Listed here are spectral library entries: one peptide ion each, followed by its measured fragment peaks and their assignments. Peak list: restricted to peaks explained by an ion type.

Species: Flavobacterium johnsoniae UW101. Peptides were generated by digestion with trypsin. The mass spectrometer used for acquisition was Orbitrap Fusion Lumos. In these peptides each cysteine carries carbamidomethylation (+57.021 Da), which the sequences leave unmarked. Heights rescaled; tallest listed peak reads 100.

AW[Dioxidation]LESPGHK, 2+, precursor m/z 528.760
110.071 12 [imm(H)]
129.102 8 [y1-H2O]
130.086 5 [y1-NH3]
147.113 8 [y1]
215.139 5 [LE-CO internal]
243.134 6 [LE internal]
262.119 13 [a2]
266.161 11 [y2-H2O]
272.103 8 [b2-H2O]
284.172 18 [y2]
290.114 52 [b2]
292.141 10 [PGH internal]
341.193 9 [y3]
379.172 7 [SPGH internal]
403.197 10 [b3]
420.236 10 [y4-H2O]
438.246 74 [y4]
484.234 3 [y8-H2O 2+]
484.730 4 [y8-NH3 2+]
507.267 9 [y5-H2O]
525.278 58 [y5]
636.309 28 [y6-H2O]
654.320 55 [y6]
749.392 12 [y7-H2O]
767.403 100 [y7]
985.472 3 [y8]
Match confidence: 90%

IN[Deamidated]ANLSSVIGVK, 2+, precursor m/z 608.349
129.102 10 [y1-H2O]
130.086 7 [y1-NH3]
147.112 21 [y1]
159.076 14 [N[Deamidated]A-CO internal]
187.071 7 [N[Deamidated]A internal]
200.139 5 [NL-CO internal]
228.134 8 [NL internal]
229.118 38 [b2]
246.181 8 [y2]
272.160 9 [a3]
300.155 6 [b3]
301.114 39 [N[Deamidated]AN internal]
303.202 28 [y3]
386.203 9 [a4]
397.171 17 [b4-NH3]
414.198 18 [b4]
416.287 27 [y4]
515.354 6 [y5]
602.387 30 [y6]
689.419 98 [y7]
784.490 6 [y8-H2O]
802.502 44 [y8]
899.518 5 [y9-NH3]
916.544 60 [y9]
987.583 25 [y10]
1102.607 100 [y11]
Match confidence: 99%

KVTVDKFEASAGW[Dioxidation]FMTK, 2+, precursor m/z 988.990
173.128 27 [VT-CO internal]
201.122 24 [VT internal]
210.159 19 [b2-H2O]
228.170 13 [b2]
230.150 16 [y2-H2O]
244.129 38 [DK internal]
248.160 70 [y2]
276.097 13 [GW[Dioxidation] internal]
311.205 11 [b3-H2O]
316.150 17 [TVD internal]
329.218 24 [b3]
379.201 39 [y3]
400.291 23 [a4]
423.165 12 [GW[Dioxidation]F internal]
428.286 27 [b4]
444.245 15 [TVDK internal]
525.300 9 [b5-H2O]
526.268 26 [y4]
543.313 41 [b5]
671.406 21 [b6]
727.309 20 [y5-NH3]
744.334 15 [y5]
800.465 35 [b7-H2O]
801.357 49 [y6]
818.474 21 [b7]
872.394 35 [y7]
875.409 22 [y15 2+]
916.434 11 [y16-NH3 2+]
947.515 28 [b8]
959.426 52 [y8]
979.979 14 [precursor-H2O 2+]
1018.548 21 [b9]
1030.464 57 [y9]
1105.586 16 [b10]
1141.486 14 [y10-H2O]
1159.505 76 [y10]
1176.617 18 [b11]
1288.556 19 [y11-H2O]
1306.572 100 [y11]
1434.672 52 [y12]
1451.706 15 [b13]
1549.692 56 [y13]
1648.752 16 [y14]
1649.754 18 [y14 M+1]
1749.812 16 [y15]
Match confidence: 90%